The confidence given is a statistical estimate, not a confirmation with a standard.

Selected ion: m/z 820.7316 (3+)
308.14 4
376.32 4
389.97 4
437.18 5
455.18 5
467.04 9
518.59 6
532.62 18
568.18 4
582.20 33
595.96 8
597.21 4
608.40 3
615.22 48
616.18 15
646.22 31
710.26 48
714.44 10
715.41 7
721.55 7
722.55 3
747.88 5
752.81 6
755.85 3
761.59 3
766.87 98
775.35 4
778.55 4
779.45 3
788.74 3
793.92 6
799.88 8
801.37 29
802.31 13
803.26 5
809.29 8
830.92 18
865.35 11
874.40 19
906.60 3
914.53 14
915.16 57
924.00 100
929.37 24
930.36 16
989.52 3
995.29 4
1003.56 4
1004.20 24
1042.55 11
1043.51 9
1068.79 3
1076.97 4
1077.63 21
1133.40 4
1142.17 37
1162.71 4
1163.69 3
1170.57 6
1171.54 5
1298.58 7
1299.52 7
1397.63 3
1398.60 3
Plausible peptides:
#1 (tmt)-IHQIGPGMVQQIQSVC(cam)M(ox)EC(cam) - confident, 99%
Molecular formula: C99[13C]4H171N28[15N]O32S4; Monoisotopic mass: 2459.1632 Da; Share of listed intensity explained: 73%; Bond coverage: 14 of 18; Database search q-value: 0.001; Observed mass: 2459.173 Da; Termini: one end was not made by the enzyme; Residues whose order the peaks leave open: I1-Q3, P6-G7, E18-C19
Peak labels:
308.14 4 y_2
376.32 4 unassigned
389.97 4 b_5(2+)
437.18 5 y_3-H2O
455.18 5 y_3
467.04 9 b_7(2+)
518.59 6 unassigned
532.62 18 b_8(2+)
568.18 4 unassigned
582.20 33 b_9(2+)
595.96 8 unassigned
597.21 4 unassigned
608.40 3 b_3
615.22 48 y_4
616.18 15 y_4 iso1
646.22 31 b_10(2+)
710.26 48 b_11(2+)
714.44 10 y_5
715.41 7 unassigned
721.55 7 b_4
722.55 3 b_4 iso1
747.88 5 unassigned
752.81 6 unassigned
755.85 3 unassigned
761.59 3 b_5-NH3
766.87 98 b_12(2+)
775.35 4 unassigned
778.55 4 b_5
779.45 3 unassigned
788.74 3 unassigned
793.92 6 unassigned
799.88 8 unassigned
801.37 29 y_6
802.31 13 y_6 iso1
803.26 5 unassigned
809.29 8 unassigned
830.92 18 b_13(2+)
865.35 11 b_14-H2O(2+)
874.40 19 b_14(2+)
906.60 3 unassigned
914.53 14 b_15-H2O(2+) or b_7-H2O
915.16 57 unassigned
924.00 100 b_15(2+)
929.37 24 y_7
930.36 16 y_7 iso1
989.52 3 unassigned
995.29 4 unassigned
1003.56 4 b_16(2+)
1004.20 24 unassigned
1042.55 11 y_8
1043.51 9 y_8 iso1
1068.79 3 unassigned
1076.97 4 unassigned
1077.63 21 unassigned
1133.40 4 unassigned
1142.17 37 unassigned
1162.71 4 b_9
1163.69 3 b_9 iso1
1170.57 6 y_9
1171.54 5 y_9 iso1
1298.58 7 y_10
1299.52 7 y_10 iso1
1397.63 3 y_11
1398.60 3 y_11 iso1

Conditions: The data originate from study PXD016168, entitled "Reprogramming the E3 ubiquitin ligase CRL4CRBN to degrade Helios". The biological source of the sample is Homo sapiens. Protease used: trypsin. The instrument in this experiment was Orbitrap Fusion Lumos; ions were fragmented by CID. The fragment scans are low resolution (about ±0.5 m/z).